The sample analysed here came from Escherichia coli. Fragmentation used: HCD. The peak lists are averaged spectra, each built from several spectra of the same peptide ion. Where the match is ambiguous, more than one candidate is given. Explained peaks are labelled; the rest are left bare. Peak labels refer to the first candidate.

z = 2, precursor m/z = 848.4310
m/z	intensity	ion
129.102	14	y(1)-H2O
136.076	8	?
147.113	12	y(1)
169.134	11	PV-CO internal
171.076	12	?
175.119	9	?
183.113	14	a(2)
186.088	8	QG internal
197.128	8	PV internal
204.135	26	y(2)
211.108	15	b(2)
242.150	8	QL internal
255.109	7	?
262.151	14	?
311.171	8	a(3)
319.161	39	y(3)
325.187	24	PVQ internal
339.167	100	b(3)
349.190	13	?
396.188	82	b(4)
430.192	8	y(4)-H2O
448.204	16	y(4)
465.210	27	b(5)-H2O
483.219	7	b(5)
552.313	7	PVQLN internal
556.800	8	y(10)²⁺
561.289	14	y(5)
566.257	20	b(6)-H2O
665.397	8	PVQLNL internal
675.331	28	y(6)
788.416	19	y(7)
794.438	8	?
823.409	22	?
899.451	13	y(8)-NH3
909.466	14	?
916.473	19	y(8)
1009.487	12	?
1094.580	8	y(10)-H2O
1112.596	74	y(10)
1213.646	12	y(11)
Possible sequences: {"Q[Gln->pyro-Glu]VQGSTPVQLNLEN[Deamidated]GK": "99%"}
Modifications: cyclisation to pyroglutamate on Q1 and deamidation on N14
Elemental formula: C72H118N20O27
Bond coverage: 13 of 15
Protein match: Multidrug resistance protein MdtE (mdtE, P37636)
Residues: 233-248
Order taken from the database: Q1-V2, P7-V8